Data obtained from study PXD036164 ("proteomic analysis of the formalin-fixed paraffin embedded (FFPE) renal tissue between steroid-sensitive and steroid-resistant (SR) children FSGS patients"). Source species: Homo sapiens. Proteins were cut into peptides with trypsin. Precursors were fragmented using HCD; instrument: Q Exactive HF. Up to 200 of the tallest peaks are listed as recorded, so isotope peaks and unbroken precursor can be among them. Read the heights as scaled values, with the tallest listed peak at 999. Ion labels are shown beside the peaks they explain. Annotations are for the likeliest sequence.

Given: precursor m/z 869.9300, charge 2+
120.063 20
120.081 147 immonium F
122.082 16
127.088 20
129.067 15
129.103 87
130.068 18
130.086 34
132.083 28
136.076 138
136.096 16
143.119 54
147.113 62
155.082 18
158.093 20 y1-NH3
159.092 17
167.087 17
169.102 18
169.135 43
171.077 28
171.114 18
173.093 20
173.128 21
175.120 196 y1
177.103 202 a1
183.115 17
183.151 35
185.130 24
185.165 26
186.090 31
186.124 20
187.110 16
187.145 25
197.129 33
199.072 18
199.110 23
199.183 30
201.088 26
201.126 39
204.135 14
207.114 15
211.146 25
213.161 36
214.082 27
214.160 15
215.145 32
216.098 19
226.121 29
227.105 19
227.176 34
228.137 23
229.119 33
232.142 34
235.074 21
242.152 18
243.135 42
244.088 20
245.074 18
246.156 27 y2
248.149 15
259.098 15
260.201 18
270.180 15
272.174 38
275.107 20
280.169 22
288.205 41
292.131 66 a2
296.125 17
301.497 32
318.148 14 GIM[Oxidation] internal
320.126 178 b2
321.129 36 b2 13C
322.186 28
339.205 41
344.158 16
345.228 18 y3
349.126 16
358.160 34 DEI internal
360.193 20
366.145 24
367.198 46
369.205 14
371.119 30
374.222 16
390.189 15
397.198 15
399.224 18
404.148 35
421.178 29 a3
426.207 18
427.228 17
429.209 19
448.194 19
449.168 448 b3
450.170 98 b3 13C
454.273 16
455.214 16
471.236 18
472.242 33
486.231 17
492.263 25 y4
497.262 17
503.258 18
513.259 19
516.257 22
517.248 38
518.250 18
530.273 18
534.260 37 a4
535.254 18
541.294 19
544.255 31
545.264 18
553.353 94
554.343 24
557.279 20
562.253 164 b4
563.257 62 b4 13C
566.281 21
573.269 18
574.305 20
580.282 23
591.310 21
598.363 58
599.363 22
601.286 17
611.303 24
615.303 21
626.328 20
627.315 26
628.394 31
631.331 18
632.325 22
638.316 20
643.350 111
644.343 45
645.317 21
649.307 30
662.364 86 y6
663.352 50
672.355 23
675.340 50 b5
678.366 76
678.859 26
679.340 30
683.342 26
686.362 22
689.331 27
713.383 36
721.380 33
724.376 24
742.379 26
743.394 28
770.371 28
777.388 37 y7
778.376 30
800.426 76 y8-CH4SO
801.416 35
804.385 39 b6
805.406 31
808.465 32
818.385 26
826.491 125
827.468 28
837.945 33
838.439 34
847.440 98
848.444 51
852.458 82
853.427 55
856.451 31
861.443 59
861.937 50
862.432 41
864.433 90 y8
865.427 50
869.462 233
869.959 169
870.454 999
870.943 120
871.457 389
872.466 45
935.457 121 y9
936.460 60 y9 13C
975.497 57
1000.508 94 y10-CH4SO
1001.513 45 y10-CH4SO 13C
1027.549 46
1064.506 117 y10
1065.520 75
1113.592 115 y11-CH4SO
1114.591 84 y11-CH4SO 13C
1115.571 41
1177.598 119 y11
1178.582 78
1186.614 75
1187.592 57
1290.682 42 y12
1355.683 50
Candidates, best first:
* [Carbamidomethyl]-FDEILEASDGIM[Oxidation]VAR - 70%
Measured neutral mass: 1737.845 Da